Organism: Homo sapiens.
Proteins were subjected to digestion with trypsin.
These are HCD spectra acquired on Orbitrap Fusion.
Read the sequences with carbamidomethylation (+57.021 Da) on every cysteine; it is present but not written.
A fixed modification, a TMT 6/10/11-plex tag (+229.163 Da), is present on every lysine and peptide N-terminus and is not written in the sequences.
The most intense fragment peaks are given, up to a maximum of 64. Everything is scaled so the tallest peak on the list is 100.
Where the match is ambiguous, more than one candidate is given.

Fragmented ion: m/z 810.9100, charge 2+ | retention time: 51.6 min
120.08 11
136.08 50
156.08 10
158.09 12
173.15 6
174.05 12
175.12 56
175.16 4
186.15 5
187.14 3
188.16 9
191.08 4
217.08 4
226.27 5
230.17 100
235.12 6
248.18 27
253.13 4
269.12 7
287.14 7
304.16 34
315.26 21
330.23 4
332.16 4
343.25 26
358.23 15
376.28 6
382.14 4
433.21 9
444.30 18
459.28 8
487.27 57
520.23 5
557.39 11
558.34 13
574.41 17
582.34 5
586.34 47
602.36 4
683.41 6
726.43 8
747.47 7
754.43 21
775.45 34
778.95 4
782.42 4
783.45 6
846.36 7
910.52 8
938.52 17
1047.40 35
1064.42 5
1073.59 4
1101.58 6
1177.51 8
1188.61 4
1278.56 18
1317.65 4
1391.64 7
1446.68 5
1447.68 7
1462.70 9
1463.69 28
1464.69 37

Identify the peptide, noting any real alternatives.
LTLW(+31.99)YYSEER, probability 90%

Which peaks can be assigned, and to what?
136.08 Y immonium; 158.09 y_1-NH3+; 175.12 y_1+; 217.08 int SE; 230.17 intact tag; 287.14 y_2-NH3+; 304.16 y_2+; 315.26 a_1+; 332.16 int LW(+31.99); 343.25 b_1+; 382.14 int W(+31.99)Y; 433.21 y_3+; 444.30 b_2+; 520.23 y_4+; 557.39 b_3+; 775.45 b_4+; 846.36 y_6+; 910.52 a_5+; 938.52 b_5+; 1047.40 y_7-NH3+; 1064.42 y_7+; 1073.59 a_6+; 1101.58 b_6+; 1177.51 y_8+; 1188.61 b_7+; 1278.56 y_9+; 1317.65 b_8+; 1446.68 b_9+; 1447.68 b_9+ M+1

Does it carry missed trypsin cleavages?
None.

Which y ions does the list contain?
y1, y2, y3, y4, y6, y7, y8 and y9.

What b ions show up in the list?
b1, b2, b3, b4, b5, b6, b7, b8 and b9.